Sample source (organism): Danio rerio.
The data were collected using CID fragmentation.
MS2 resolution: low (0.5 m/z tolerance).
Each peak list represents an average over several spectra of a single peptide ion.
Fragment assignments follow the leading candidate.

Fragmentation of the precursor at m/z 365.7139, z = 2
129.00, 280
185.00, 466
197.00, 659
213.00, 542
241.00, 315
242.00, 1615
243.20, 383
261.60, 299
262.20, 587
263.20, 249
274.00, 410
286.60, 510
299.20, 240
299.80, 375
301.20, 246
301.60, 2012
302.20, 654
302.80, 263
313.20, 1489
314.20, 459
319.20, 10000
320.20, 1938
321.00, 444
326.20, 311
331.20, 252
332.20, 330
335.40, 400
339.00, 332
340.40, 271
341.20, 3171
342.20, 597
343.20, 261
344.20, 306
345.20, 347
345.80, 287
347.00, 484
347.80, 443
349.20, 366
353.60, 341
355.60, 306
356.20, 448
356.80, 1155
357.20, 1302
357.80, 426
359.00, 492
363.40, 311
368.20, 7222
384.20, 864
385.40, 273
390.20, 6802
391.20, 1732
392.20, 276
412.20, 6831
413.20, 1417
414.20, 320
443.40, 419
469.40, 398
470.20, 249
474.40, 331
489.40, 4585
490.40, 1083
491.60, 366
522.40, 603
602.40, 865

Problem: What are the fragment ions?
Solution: 262.20 -> y2, 319.20 -> y3, 390.20 -> y4, 489.40 -> y5, 602.40 -> y6, 301.60 -> y6^2, 129.00 -> b2, 341.20 -> b4, 412.20 -> b5, 301.20 -> y3-H2O, 313.20 -> a4, 356.80 -> parent-H2O^2, 391.20 -> y4 M+1, 413.20 -> b5 M+1, 490.40 -> y5 M+1

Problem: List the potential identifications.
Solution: GAIVAGSR (99%)

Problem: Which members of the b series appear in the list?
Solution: b2, b4 and b5.